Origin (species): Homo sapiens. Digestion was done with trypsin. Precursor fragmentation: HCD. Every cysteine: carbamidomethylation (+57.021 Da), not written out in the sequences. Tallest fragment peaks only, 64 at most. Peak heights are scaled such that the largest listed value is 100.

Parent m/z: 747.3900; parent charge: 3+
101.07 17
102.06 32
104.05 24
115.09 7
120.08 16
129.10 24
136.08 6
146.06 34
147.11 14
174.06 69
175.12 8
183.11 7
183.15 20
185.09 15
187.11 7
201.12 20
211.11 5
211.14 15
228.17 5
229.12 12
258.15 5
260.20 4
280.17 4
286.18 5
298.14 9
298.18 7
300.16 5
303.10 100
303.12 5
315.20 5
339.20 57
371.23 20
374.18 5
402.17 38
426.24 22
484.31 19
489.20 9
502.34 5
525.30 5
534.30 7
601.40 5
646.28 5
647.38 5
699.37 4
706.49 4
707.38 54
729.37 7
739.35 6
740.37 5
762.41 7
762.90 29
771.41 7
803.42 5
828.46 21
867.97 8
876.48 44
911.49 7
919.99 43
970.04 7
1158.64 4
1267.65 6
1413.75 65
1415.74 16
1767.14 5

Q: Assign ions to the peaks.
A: y1 147.11, y2 260.20, y4 502.34, y5 601.40, y12 1413.75, y12(2+) 707.38, y13(2+) 771.41, y15(2+) 876.48, y16(2+) 919.99, b1 174.06, b2 303.10, b3 402.17, b4 489.20, y1-18 129.10, y13-18(2+) 762.41, y13-17(2+) 762.90, y15-17(2+) 867.97, y16-17(2+) 911.49, a1 146.06, a3 374.18, int(PL-28) 183.15, int(SP) 185.09, int(VS) 187.11, int(EV-28) 201.12, int(EV-18) 211.11, int(PL) 211.14, int(EV) 229.12, int(SPL-18) 280.17, int(SPL) 298.18, int(PLQ) 339.20, int(SPLQ) 426.24, immonium Q 101.07, immonium E 102.06, immonium M 104.05

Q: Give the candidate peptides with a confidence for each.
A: [Acetyl]-MEVSPLQPVNENMQVNKIK
Certainty: fairly high, 90%
Alternative assignments: none close

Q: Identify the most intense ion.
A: m/z 303.10, ion b2, the first 2 residues (ME), charge 1+.